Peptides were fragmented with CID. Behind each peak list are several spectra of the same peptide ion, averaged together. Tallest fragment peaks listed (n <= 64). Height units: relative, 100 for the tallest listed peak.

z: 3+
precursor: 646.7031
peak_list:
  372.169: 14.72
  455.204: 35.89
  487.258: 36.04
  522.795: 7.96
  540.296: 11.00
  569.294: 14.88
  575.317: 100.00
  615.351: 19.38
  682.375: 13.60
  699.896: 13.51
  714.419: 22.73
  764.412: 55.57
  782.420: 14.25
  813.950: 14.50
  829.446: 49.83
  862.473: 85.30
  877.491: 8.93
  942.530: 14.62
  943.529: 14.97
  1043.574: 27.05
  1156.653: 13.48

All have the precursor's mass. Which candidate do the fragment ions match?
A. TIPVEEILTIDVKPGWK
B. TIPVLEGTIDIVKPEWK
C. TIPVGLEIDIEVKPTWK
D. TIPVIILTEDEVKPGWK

TIPVEEILTIDVKPGWK, option A.

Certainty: 99%
Fragment annotation: 372.169 -> internal-EEI, 455.204 -> internal-PVEE, 487.258 -> y4, 540.296 -> b5, 575.317 -> y15+++, 615.351 -> y5, 699.896 -> y12++, 714.419 -> y6, 764.412 -> y13++, 782.420 -> b7, 813.950 -> y14++, 829.446 -> y7, 862.473 -> y15++, 877.491 -> b8-H2O, 942.530 -> y8, 943.529 -> y8 isotope, 1043.574 -> y9, 1156.653 -> y10